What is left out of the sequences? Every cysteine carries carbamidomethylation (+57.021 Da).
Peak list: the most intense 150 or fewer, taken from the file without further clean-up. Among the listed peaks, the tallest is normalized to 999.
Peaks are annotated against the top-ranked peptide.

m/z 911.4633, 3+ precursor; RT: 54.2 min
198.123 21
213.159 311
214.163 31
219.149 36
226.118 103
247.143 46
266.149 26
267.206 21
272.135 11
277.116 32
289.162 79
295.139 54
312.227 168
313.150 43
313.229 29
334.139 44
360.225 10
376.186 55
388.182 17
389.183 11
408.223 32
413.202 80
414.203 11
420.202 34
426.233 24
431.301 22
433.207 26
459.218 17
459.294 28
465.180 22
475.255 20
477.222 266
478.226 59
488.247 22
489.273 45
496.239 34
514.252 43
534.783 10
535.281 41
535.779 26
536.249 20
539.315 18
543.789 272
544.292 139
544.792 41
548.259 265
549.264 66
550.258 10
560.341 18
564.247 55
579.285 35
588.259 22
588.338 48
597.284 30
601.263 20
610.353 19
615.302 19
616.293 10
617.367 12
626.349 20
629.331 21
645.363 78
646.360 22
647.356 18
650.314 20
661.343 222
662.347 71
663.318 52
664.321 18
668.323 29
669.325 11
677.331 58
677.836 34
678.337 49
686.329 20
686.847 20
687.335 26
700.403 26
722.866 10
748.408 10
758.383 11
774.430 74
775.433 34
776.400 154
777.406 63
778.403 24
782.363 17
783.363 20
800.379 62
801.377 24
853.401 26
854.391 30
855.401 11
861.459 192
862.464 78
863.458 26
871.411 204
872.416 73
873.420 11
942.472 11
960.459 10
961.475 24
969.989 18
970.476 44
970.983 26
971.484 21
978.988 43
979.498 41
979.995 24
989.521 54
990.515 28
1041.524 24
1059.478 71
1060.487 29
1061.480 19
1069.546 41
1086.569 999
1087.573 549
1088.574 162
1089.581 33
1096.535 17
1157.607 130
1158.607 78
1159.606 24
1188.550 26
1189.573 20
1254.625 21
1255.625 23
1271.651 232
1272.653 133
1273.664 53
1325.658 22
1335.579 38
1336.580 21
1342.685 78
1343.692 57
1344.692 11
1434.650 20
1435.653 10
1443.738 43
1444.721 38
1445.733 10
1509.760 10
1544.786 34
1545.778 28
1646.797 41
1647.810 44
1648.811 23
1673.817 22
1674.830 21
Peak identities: 289.16 is y2, 420.20 is y3, 477.22 is y4, 548.26 is y5, 661.34 is y6, 774.43 is y7, 861.46 is y8, 989.52 is y9, 1086.57 is y10, 543.79 is y10++, 1157.61 is y11, 1271.65 is y12, 1342.69 is y13, 1443.74 is y14, 1544.79 is y15, 1673.82 is y16, 978.99 is y19++, 213.16 is b2, 312.23 is b3, 459.29 is b4, 588.34 is b5, 645.36 is b6, 776.40 is b7, 1646.80 is b16, 272.14 is y2-NH3, 1069.55 is y10-NH3, 534.78 is y10-H2O++, 535.28 is y10-NH3++, 1254.63 is y12-NH3, 1325.66 is y13-NH3, 969.99 is y19-H2O++, 970.48 is y19-NH3++, 758.38 is b7-H2O, 942.47 is b9-H2O, 431.30 is a4, 560.34 is a5, 617.37 is a6, 748.41 is a7, 198.12 is internal PQ-CO, 219.15 is internal VF-CO, 226.12 is internal PQ, 247.14 is internal VF, 277.12 is internal FE, 295.14 is internal PQS-H2O, 313.15 is internal PQS, 334.14 is internal FEG, 360.23 is internal IVF, 376.19 is internal VFE, 388.18 is internal TTAN, 413.20 is internal PSVE, 426.23 is internal PQSL, 433.21 is internal VFEG, 465.18 is internal FEGM, 489.27 is internal IVFE, 514.25 is internal PSVET, 539.32 is internal PQSLL, 610.35 is internal PQSLLA, 615.30 is internal PSVETT, 214.16 is b2 13C, 313.23 is b3 13C, 414.20 is internal PSVE 13C, 478.23 is y4 13C, 535.78 is y10-NH3++ 13C, 544.29 is y10++ 13C, 544.79 is y10++ 13C2, 549.26 is y5 13C, 646.36 is b6 13C, 662.35 is y6 13C, 775.43 is y7 13C, 777.41 is b7 13C, 778.40 is b7 13C2, 862.46 is y8 13C, 970.98 is y19-NH3++ 13C, 971.48 is y19-NH3++ 13C2, 979.50 is y19++ 13C, 980.00 is y19++ 13C2, 1087.57 is y10 13C, 1088.57 is y10 13C2, 1089.58 is y10 13C3, 1158.61 is y11 13C, 1159.61 is y11 13C2, 1255.63 is y12-NH3 13C, 1272.65 is y12 13C, 1273.66 is y12 13C2, 1343.69 is y13 13C, 1344.69 is y13 13C2, 1545.78 is y15 13C, 1647.81 is b16 13C, 1648.81 is b16 13C2, 1674.83 is y16 13C
Peptide: VIVFEGMPSVETTANAPQSLLAGMNR
Conf.: confident, 99%
Calculated monoisotopic mass: 2731.3673 Da
Precursor error: +0.3 ppm
Backbone bonds with an ion: 21 of 25
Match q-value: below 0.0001
Protein: ATP-binding cassette sub-family E member 1 (NEZAVI_LOCUS3029, A0A9P0EBN7)
Residues: 541-566
Organism: Nezara viridula
Neutral mass: 2731.368 Da

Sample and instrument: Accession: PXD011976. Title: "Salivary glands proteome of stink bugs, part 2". The sample comes from Nezara viridula. Conditions of this sample: material: salivary glands; sex and stage: mature female; extract: soluble protein extract, trypsin digest. The digestion used trypsin. Analysis was carried out on Q Exactive Plus.